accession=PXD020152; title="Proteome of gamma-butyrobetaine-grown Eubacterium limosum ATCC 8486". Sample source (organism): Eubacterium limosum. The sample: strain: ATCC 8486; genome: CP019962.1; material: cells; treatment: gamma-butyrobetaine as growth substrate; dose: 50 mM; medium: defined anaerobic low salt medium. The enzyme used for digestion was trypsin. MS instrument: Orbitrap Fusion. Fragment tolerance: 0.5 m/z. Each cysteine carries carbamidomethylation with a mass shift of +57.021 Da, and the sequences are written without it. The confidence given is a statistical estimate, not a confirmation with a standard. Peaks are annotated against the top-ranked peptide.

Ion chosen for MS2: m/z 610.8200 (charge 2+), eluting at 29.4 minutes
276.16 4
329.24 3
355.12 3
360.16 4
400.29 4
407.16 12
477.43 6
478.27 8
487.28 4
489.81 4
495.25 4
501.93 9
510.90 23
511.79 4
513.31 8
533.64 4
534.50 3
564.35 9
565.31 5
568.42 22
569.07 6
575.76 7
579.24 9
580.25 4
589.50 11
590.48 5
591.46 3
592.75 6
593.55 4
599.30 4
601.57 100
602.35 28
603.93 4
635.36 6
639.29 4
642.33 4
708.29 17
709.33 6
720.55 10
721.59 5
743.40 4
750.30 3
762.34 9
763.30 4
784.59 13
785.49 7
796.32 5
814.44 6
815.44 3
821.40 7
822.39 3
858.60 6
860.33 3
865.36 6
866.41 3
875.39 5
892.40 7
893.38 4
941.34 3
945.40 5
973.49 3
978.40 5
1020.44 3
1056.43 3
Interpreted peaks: 276.16: y2 +TR; 407.16: y3 +M; 478.27: y4 +A; 579.24: y5 +T; 708.29: y6 +E; 821.40: y7 +L; 892.40: y8 +A; 1020.44: y9 +Q; 510.90: y9^2; 329.24: b3 +SIQ; 400.29: b4 +A; 513.31: b5 +L; 642.33: b6 +E; 743.40: b7 +T; 814.44: b8 +A; 945.40: b9 +M; 875.39: y8-17; 501.93: y9-18^2; 495.25: b5-18; 796.32: b8-18; 601.57: parent-18^2; 580.25: y5 isotope; 709.33: y6 isotope; 815.44: b8 isotope; 822.39: y7 isotope; 893.38: y8 isotope
Peptide: SIQALETAMTR, probability 0.99
Mods: none | Formula: C50H89N15O18S | Calculated mass: 1219.6231 Da | Precursor error: +1.9 ppm | Share of listed intensity explained: 53% | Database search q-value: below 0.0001 | Neutral mass: 1219.625 Da | Order not shown by the fragments: S1-I2, T10-R11